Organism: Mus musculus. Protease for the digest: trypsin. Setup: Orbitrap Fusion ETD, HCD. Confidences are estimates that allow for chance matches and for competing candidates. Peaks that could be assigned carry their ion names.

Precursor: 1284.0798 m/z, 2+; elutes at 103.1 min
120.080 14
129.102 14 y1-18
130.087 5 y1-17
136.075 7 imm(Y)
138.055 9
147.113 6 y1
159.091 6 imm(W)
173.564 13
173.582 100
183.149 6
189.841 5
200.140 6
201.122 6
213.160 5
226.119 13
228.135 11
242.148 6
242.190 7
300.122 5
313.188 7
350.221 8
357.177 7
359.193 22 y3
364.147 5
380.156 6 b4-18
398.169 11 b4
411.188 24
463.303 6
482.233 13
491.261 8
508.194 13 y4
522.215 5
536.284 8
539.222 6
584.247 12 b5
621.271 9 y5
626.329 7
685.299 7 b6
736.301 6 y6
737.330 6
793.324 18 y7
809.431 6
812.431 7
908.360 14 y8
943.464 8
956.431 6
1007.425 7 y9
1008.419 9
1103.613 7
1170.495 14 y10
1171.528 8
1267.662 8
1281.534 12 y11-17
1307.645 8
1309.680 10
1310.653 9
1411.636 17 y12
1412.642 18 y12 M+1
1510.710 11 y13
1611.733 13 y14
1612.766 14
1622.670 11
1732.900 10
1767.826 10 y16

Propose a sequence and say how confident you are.
#1 DGPQWTDGVTVLQYVDGDLC[Methylthio]PDK, probability 99%

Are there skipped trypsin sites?
No.

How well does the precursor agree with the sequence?
Error in ppm: +3.7 (calculated m/z 1284.0751).

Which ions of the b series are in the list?
b4, b5 and b6.